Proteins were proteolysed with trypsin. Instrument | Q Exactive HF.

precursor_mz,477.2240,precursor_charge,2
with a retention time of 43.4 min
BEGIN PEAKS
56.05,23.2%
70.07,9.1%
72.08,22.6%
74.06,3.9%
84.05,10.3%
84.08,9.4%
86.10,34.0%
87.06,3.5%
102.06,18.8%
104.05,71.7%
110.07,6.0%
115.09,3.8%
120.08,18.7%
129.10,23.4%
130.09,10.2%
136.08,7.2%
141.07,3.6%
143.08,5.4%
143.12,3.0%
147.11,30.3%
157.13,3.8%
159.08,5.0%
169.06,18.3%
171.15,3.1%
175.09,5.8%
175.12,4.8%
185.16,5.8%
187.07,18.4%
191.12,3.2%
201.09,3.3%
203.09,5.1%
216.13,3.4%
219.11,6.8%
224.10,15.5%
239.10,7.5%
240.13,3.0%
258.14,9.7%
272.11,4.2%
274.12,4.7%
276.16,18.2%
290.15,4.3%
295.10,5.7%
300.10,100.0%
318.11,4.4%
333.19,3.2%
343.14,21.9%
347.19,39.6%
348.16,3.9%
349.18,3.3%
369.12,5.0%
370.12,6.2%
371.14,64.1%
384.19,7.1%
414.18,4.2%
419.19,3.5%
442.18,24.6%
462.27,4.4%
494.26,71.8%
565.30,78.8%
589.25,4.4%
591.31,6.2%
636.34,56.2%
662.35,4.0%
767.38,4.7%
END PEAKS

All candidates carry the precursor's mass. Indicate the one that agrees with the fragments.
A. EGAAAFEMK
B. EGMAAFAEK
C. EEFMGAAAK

EGMAAFAEK (B). Matched b and y fragment ions: 4 for A, 10 for B and 1 for C.

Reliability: 99%
Fragment annotation:
  84.05 imm(E-18)
  84.08 imm(K-17)
  102.06 a_1
  104.05 imm(M)
  115.09 int(AA-28)
  120.08 imm(F)
  129.10 y_1-18
  130.09 y_1-17
  143.08 int(AA)
  147.11 y_1
  159.08 a_2
  169.06 b_2-18
  175.09 int(MA-28)
  187.07 b_2
  191.12 int(AF-28)
  201.09 int(AE)
  203.09 int(MA)
  219.11 int(AF)
  258.14 y_2-18
  274.12 int(MAA)
  276.16 y_2
  290.15 int(AAF)
  300.10 b_3-18
  318.11 b_3
  347.19 y_3
  348.16 int(FAE)
  371.14 b_4-18
  384.19 y_7^2
  419.19 int(AFAE)
  442.18 b_5-18
  494.26 y_4
  565.30 y_5
  589.25 b_6-18
  636.34 y_6
  767.38 y_7